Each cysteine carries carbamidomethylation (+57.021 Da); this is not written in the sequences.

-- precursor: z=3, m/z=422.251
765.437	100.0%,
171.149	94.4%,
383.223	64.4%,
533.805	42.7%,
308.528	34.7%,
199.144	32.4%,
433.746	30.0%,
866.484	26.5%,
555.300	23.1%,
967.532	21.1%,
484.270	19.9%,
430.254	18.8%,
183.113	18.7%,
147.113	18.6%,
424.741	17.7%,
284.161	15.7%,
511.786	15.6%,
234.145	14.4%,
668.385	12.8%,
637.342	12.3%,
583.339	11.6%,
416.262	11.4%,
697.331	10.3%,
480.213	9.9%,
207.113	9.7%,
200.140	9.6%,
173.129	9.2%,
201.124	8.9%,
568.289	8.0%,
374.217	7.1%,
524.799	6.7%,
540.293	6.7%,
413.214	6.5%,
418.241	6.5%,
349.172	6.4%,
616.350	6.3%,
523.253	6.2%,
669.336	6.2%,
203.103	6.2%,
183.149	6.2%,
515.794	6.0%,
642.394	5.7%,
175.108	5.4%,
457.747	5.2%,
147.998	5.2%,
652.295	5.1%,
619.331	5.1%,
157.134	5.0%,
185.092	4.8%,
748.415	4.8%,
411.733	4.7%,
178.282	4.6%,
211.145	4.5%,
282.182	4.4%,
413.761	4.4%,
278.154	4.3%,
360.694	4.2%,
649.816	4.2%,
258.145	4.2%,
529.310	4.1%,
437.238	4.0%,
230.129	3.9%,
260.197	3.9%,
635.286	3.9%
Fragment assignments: y1 147.11 | y3 418.24 | y4 555.30 | y4²⁺ 278.15 | y5 668.39 | y6 765.44 | y6²⁺ 383.22 | y7 866.48 | y7²⁺ 433.75 | y8 967.53 | y8²⁺ 484.27 | y9²⁺ 533.81 | y10²⁺ 583.34 | b2 199.14 | y6-NH3 748.42 | y6-H2O²⁺ 374.22 | y7-H2O²⁺ 424.74 | y9-H2O²⁺ 524.80 | a2 171.15 | VT-CO internal 173.13 | TT-CO internal 175.11 | VT-H2O internal 183.11 | PL-CO internal 183.15 | TT-H2O internal 185.09 | VT internal 201.12 | TT internal 203.10 | PL internal 211.15 | PLHRD internal 619.33
Putative IDs: {"VVVTTPLHRDK": "almost certain, 99%"}
Modifications: none
Elemental formula: C56H97N17O16
Cleavages seen: 9 of 10
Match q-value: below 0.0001

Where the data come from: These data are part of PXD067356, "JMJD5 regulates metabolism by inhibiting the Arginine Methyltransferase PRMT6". Species listed for the study: Homo sapiens and Mus musculus. Sample details: genotype: JMJD5 wild type. Enzyme: trypsin. Recorded with HCD fragmentation (instrument: Orbitrap Fusion Lumos).